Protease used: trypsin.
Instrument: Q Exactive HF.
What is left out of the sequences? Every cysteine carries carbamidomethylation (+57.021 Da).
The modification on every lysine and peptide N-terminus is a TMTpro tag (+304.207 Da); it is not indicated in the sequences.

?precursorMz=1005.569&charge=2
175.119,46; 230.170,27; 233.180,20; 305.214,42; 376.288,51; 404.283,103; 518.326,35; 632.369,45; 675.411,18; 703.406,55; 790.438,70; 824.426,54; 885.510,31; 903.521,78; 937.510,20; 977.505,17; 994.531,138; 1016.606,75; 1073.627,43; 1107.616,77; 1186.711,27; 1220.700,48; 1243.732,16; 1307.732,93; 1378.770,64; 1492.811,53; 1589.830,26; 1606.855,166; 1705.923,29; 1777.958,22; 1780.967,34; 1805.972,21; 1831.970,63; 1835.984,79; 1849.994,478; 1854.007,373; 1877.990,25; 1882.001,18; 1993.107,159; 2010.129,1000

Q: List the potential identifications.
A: VNNASLIGLGYTQSLR (0.99)

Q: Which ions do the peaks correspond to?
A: y1 175.119, y7 824.426, y8 937.510, y9 994.531, y10 1107.616, y11 1220.700, y12 1307.732, y13 1378.770, y14 1492.811, y15 1606.855, b1 404.283, b2 518.326, b3 632.369, b4 703.406, b5 790.438, b6 903.521, b7 1016.606, b8 1073.627, b9 1186.711, b10 1243.732, y9-NH3 977.505, y15-NH3 1589.830, b6-H2O 885.510, a1 376.288, a4 675.411, prec 2010.129, tag ion 305.214

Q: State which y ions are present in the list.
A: y1, y7, y8, y9, y10, y11, y12, y13, y14 and y15.